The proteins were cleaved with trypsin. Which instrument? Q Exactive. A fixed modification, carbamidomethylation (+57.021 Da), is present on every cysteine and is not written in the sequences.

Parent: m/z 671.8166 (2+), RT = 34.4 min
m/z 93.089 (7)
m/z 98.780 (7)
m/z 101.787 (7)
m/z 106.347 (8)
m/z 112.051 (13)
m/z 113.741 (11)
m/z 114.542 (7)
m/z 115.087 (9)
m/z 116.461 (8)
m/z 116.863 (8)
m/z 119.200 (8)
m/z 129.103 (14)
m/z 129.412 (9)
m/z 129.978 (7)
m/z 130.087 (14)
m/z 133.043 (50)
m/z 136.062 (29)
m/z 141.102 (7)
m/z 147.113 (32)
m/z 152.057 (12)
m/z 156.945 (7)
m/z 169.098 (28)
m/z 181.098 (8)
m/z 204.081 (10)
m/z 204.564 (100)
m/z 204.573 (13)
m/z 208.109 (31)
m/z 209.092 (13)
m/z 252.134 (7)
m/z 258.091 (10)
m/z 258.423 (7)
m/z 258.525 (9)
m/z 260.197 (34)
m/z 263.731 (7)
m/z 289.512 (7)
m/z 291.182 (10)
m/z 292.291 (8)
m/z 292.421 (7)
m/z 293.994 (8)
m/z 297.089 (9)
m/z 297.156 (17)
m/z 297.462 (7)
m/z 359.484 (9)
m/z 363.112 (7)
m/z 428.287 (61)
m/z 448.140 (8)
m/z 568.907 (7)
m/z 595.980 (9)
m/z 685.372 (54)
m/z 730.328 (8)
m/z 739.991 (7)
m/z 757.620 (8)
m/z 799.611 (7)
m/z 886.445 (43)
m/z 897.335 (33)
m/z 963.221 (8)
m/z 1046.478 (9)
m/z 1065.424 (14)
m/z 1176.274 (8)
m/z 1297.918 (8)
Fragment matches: 147.113 -> y1 +K, 260.197 -> y2 +L, 428.287 -> y4 +PA, 685.372 -> y6 +PC, 886.445 -> y9 +GGS, 1046.478 -> y10 +C, 297.156 -> b3 +QPA, 129.103 -> y1-H2O, 130.087 -> y1-NH3, 208.109 -> b2-H2O, 209.092 -> b2-NH3, 897.335 -> b9-H2O, 1065.424 -> b11-H2O, 133.043 -> Imm-C(cam)
Match: QPACGGSPCPALK
Estimated confidence: 99%
Also possible: n/a
Modifications: only the fixed ones; Calculated mass: 1341.6169 Da; Backbone bonds with an ion: 6 of 12; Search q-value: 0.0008